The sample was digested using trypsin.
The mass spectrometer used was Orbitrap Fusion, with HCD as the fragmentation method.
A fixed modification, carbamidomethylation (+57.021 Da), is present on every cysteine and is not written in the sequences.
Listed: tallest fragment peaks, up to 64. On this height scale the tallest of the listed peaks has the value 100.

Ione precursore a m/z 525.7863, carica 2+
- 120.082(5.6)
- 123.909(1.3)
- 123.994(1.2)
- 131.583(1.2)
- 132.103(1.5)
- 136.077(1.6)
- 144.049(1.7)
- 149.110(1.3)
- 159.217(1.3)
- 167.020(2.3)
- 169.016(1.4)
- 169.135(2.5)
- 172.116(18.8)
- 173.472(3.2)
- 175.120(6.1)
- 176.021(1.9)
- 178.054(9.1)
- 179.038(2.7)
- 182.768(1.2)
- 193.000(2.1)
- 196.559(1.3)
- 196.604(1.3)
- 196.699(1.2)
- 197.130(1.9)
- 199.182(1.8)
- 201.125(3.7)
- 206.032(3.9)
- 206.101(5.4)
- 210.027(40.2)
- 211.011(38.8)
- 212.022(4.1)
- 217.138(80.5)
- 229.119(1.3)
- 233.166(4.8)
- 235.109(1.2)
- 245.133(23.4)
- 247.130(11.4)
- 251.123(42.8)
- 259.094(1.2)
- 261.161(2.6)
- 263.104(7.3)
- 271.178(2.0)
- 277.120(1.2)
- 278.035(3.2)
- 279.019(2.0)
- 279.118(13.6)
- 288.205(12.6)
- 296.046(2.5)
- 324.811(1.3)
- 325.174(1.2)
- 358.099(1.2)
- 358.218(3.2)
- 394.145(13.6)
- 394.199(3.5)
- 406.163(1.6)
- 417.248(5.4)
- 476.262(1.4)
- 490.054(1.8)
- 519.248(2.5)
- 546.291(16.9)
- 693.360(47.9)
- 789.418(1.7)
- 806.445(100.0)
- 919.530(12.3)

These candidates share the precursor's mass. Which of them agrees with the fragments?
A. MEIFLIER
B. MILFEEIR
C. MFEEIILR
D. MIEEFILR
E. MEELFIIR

The answer is B.

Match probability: 99%
Ion assignments:
F immonium: 120.082
y1: 175.120
a2: 217.138
int LF-CO: 233.166
b2: 245.133
int EE: 259.094
int LF: 261.161
y2-NH3: 271.178
int FE: 277.120
y2: 288.205
b3: 358.218
int FEE: 406.163
y3: 417.248
int LFEE: 519.248
y4: 546.291
y5: 693.360
y6-NH3: 789.418
y6: 806.445
y7: 919.530